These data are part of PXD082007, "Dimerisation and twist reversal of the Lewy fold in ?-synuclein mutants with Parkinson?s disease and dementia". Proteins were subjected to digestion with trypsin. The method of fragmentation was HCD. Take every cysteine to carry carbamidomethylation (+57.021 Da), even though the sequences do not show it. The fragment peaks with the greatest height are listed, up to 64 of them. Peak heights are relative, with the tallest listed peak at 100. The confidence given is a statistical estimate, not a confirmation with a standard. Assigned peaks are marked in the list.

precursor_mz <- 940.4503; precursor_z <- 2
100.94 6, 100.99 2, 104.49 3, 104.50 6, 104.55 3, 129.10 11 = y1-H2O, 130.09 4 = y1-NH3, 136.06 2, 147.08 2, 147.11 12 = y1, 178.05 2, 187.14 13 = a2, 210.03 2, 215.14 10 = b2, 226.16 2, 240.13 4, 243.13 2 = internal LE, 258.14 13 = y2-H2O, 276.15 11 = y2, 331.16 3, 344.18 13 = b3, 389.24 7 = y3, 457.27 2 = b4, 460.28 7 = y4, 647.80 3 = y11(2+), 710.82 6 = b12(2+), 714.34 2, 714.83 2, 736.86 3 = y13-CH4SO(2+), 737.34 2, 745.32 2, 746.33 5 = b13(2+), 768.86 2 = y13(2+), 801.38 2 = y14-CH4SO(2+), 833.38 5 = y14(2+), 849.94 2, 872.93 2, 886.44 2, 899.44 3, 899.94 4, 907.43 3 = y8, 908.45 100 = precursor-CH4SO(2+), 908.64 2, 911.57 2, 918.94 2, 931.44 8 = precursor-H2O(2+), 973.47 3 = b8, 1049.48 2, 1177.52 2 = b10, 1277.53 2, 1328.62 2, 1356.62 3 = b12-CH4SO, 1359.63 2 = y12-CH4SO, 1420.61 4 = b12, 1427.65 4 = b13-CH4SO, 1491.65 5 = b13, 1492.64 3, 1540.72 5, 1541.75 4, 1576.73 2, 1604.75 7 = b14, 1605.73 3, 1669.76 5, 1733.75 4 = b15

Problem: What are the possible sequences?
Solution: TLEIEACRGM(+15.99)NEALEK - secure, 99%

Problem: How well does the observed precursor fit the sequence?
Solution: m/z (calc) = 940.4481; error = +2.4 ppm.

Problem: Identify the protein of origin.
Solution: Neurofilament light polypeptide (NEFL, P07196), residues 316 to 331.

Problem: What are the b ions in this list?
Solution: b2, b3, b4, b8, b10, b12, b13, b14 and b15.